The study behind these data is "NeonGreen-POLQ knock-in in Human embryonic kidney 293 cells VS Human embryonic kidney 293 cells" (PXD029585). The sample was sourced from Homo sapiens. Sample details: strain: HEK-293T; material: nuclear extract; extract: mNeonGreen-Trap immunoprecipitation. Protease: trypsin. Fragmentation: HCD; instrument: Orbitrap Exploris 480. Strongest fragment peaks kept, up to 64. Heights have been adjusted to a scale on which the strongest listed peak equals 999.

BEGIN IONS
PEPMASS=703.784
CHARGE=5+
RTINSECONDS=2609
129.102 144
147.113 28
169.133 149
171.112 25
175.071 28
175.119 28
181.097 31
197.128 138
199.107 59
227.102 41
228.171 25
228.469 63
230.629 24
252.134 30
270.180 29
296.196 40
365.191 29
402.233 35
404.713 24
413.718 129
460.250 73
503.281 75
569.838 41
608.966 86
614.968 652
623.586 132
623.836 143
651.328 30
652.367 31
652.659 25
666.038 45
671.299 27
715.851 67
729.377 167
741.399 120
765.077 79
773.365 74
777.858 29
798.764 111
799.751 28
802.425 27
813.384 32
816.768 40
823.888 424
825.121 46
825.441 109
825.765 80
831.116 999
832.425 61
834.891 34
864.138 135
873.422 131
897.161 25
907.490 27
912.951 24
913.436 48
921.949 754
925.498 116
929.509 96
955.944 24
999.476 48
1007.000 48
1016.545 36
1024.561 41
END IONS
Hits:
  SSVKTPEPVVPTAPELRPSTSTDRPVTPKPTSR (confidence 90%)
Mods: none; Molecular formula: C152H256N44O51; Matched intensity: 38%; Measured neutral mass: 3513.884 Da
Explained peaks:
- 175.119: y(1)
- 460.250: y(4)
- 230.629: y(4)^2
- 569.838: y(10)^2
- 666.038: y(18)^3
- 741.399: y(20)^3
- 765.077: y(21)^3
- 798.764: y(22)^3
- 831.116: y(23)^3
- 864.138: y(24)^3
- 897.161: y(25)^3
- 929.509: y(26)^3
- 175.071: b(2)
- 402.233: b(4)
- 503.281: b(5)
- 729.377: b(7)
- 365.191: b(7)^2
- 413.718: b(8)^2
- 925.498: b(9)
- 1024.561: b(10)
- 404.713: b(8)-H2O^2
- 907.490: b(9)-H2O
- 296.196: int PVV